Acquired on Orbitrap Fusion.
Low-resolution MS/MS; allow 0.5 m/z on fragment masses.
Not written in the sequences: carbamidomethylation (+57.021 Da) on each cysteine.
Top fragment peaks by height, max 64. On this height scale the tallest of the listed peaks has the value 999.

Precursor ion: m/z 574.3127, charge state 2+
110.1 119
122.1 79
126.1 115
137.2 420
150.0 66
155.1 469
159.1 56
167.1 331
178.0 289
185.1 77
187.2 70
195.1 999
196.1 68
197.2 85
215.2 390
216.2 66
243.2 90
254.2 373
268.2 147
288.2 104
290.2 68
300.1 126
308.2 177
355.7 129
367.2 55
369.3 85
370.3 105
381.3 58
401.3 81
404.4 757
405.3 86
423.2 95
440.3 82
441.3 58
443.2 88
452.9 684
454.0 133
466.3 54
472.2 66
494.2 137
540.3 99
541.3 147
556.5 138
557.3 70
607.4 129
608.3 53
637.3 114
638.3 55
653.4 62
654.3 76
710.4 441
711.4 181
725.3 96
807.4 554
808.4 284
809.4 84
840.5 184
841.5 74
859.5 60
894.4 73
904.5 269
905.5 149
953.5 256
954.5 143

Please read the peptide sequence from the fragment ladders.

From precursor m/z 574.3127 and charge 2+, the neutral mass comes to 1146.611 Da.

We read the y series from the C-terminus, starting from water plus a proton (19.018):
y? 155.1: +136.1 = an open gap
y? 254.2: +99.1 = V
y? 369.3: +115.1 = D
y? 440.3: +71.0 = A
y? 541.3: +101.0 = T
y? 654.3: +113.0 = L/I
y? 840.5: +186.2 = possibly W, or A + D, or E + G, or S + V (order not shown)
y? 953.5: +113.0 = L/I
Whole peptide (MH+) minus the last y ion: 194.1 = possibly G + H, or P + P (order not shown)

b ions, from the N-terminus, starting at a proton (1.007):
b2 195.1: +194.1 = possibly G + H, or P + P (order not shown)
b3 308.2: +113.1 = L/I
b4 423.2: +115.0 = D
b5 494.2: +71.0 = A
b6 607.4: +113.2 = L/I
b? 894.4: +287.0 = possibly M + R, or T + W (order not shown)
From the final b ion to the full peptide (MH+, water subtracted): 235.2 = an open gap

Sequence with mass gaps: [gap 194.1]LDALTADV[gap 136.1]. Read L as L or I.

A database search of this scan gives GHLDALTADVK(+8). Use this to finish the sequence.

Gap 194.1 -> GH (194.080)
Gap 136.1 -> K(+8) (136.109)
Whole peptide: calculated 1146.612 Da, measured 1146.611.

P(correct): 99%
Peak assignments: imm(H) at 110.1 | y1-H2O+ at 137.2 | y1+ at 155.1 | a2+ at 167.1 | b2+ at 195.1 | y2+ at 254.2 | b3-H2O+ at 290.2 | b3+ at 308.2 | y3+ at 369.3 | b4+ at 423.2 | y4+ at 440.3 | a5+ at 466.3 | b5+ at 494.2 | y5+ at 541.3 | b6+ at 607.4 | b6+ 13C at 608.3 | y6-NH3+ at 637.3 | y6-NH3+ 13C at 638.3 | y6+ at 654.3 | y8+ at 840.5 | y8+ 13C at 841.5 | b9+ at 894.4 | y9+ at 953.5 | y9+ 13C at 954.5